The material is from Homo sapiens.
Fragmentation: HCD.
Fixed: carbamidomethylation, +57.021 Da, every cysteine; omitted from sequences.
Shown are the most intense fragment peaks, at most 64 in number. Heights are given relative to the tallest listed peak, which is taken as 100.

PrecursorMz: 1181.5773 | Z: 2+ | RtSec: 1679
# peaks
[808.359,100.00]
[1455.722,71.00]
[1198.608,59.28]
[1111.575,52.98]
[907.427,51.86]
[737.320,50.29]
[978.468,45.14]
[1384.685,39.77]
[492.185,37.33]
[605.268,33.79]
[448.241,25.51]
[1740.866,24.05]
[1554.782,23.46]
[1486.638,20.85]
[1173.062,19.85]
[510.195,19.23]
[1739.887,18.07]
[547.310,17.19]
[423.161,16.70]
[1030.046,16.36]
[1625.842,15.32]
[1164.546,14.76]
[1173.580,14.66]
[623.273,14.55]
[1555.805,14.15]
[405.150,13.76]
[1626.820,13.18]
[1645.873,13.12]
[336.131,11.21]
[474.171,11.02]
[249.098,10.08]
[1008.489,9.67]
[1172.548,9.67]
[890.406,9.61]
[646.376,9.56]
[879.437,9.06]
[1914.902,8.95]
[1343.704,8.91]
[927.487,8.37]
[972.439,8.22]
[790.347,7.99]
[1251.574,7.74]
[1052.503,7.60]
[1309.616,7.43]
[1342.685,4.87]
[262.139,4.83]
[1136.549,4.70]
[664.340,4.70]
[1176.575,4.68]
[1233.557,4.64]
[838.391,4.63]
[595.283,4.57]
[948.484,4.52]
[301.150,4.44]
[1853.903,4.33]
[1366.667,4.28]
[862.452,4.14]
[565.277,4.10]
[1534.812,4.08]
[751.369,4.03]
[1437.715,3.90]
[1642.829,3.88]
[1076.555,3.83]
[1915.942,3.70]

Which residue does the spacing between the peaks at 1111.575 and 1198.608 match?
The gap equals 87.033 and corresponds to serine (S), which has a residue mass of 87.032.

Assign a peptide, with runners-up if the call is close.
(pyro)-QHSSSINAVAWSPSGSHVVSVDK [99%]

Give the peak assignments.
b2 at 249.098, y2 at 262.139, b3 at 336.131, b4-H2O at 405.150, b4 at 423.161, y4 at 448.241, b5-H2O at 492.185, b5 at 510.195, y5 at 547.310, PSGSHV internal at 565.277, a6 at 595.283, b6-H2O at 605.268, b6 at 623.273, y6 at 646.376, b7 at 737.320, b8 at 808.359, a9 at 879.437, b9-NH3 at 890.406, b9 at 907.427, y9 at 927.487, b10 at 978.468, y11 at 1111.575, a11 at 1136.549, b11 at 1164.546, parent-NH3 2+ at 1173.062, y12 at 1198.608, b12-H2O at 1233.557, b12 at 1251.574, y13-H2O at 1366.667, y13 at 1384.685, y14-H2O at 1437.715, y14 at 1455.722, y15 at 1554.782, y16 at 1625.842, y17 at 1739.887, b19 at 1914.902

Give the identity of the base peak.
m/z: 808.359 | Ion: b8 | Description: the first 8 residues (QHSSSINA), charge 1+